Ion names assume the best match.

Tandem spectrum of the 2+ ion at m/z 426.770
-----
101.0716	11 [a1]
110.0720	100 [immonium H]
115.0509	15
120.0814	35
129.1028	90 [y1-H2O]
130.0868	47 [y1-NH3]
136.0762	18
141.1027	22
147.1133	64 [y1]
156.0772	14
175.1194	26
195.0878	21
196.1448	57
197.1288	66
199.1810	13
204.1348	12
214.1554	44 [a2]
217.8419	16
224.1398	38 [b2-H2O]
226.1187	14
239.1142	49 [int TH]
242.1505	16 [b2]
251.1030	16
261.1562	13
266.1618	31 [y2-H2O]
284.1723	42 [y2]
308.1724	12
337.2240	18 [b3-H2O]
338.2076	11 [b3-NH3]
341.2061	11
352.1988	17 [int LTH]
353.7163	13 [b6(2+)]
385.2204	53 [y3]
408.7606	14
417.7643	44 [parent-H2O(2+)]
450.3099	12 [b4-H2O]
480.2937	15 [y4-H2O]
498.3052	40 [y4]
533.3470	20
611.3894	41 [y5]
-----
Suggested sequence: QLLLTHK 0.50; else QLIITHK 0.50
Precursor neutral mass: 851.525 Da

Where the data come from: Biological source: Homo sapiens. Sample details: strain: U2OS; material: cells; treatment: MG132 (proteasome inhibitor); dose: 10 µM; time: 4 h; medium: DMEM with 10% fetal bovine serum; extract: diGly (K-ε-GG) antibody enrichment; fraction: pool P2. Cleavage enzyme: trypsin. Data were collected with HCD fragmentation on Q Exactive.